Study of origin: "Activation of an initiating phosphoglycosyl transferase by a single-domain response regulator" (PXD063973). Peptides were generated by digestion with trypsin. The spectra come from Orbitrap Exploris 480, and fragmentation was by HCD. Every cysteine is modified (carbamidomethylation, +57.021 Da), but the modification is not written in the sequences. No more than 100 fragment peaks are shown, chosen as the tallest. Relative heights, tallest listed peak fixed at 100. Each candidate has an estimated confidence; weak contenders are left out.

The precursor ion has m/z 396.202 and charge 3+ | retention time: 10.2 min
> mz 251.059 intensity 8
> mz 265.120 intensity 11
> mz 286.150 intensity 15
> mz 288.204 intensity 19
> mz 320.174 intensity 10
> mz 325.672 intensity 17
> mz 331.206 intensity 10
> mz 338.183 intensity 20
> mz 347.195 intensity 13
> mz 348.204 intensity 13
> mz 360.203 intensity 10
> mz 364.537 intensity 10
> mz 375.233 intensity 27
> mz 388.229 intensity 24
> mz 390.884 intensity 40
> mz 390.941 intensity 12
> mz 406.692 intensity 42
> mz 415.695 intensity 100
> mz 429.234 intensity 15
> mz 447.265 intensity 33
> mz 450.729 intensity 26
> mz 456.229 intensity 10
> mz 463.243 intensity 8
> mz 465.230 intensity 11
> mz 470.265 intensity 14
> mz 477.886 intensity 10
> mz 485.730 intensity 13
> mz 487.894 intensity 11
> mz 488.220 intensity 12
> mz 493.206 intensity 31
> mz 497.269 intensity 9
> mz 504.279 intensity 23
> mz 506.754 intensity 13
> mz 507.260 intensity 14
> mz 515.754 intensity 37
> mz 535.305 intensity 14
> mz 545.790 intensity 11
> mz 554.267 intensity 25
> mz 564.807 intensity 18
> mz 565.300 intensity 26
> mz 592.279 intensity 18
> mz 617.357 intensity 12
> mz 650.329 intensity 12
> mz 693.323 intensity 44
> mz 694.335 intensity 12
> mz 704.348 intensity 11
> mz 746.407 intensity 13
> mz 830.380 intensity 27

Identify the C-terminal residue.
Lysine, i.e. K.

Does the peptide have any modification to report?
The answer is no.

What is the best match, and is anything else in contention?
GVTVHTVGCEK
How sure: 99%

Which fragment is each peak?
320.174 TVH-H2O internal; 338.183 TVH internal; 406.692 y7-H2O^2+; 415.695 y7^2+; 456.229 b9^2+; 465.230 y8^2+; 493.206 y4; 506.754 y9-H2O^2+; 507.260 y9-H2O^2+ isotope; 515.754 y9^2+; 592.279 y5; 693.323 y6; 830.380 y7
Likely co-fragmented peptide: RREELESIR (3+, m/z 396.55): 288.204 y2; 375.233 y3; 504.279 y4; 617.357 y5; 746.407 y6